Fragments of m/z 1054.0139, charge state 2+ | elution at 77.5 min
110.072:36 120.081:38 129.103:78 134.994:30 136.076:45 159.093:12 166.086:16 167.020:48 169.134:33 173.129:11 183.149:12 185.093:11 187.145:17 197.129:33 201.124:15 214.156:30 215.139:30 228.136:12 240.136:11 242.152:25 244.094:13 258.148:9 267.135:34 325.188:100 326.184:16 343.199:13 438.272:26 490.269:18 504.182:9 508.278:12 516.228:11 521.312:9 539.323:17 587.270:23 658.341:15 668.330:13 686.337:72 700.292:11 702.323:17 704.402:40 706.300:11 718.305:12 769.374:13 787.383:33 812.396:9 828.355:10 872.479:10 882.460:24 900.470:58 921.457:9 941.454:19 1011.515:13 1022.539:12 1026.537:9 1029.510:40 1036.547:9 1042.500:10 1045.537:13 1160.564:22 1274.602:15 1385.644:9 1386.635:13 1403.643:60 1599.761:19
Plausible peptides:
#1 KEEEAVTIEMNEPVQLTF [0.99]
PTMs: none; Monoisotopic mass: 2106.0191 Da; Precursor error: -2.8 ppm; Bonds covered: 13 of 17; From protein: Proliferating cell nuclear antigen (PCNA, P12004); Neutral mass: 2106.013 Da
Peaks accounted for: immonium F 120.081 | y1 166.086 | internal PV-CO 169.134 | internal VT-CO 173.129 | internal TI-CO 187.145 | internal PV 197.129 | internal VT 201.124 | internal QL-CO 214.156 | internal TI 215.139 | internal VQ 228.136 | b2-H2O 240.136 | internal QL 242.152 | internal NE 244.094 | b2 258.148 | y2 267.135 | internal PVQ 325.188 | internal QLT 343.199 | internal PVQL 438.272 | y4-H2O 490.269 | y4 508.278 | b4 516.228 | internal PVQLT 539.323 | b5 587.270 | a6 658.341 | b6-H2O 668.330 | b6 686.337 | b12(2+) 702.323 | y6 704.402 | b7-H2O 769.374 | b7 787.383 | a8 872.479 | b8-H2O 882.460 | b8 900.470 | b9-H2O 1011.515 | b9 1029.510 | b10 1160.564 | b11 1274.602 | b12-H2O 1385.644 | b12 1403.643 | b14 1599.761

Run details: The study covers Escherichia coli and Homo sapiens. Recorded for this sample: strain: A549; material: cells. Digestion: none; peptides measured without protease treatment. Setup: Orbitrap Exploris 480, HCD.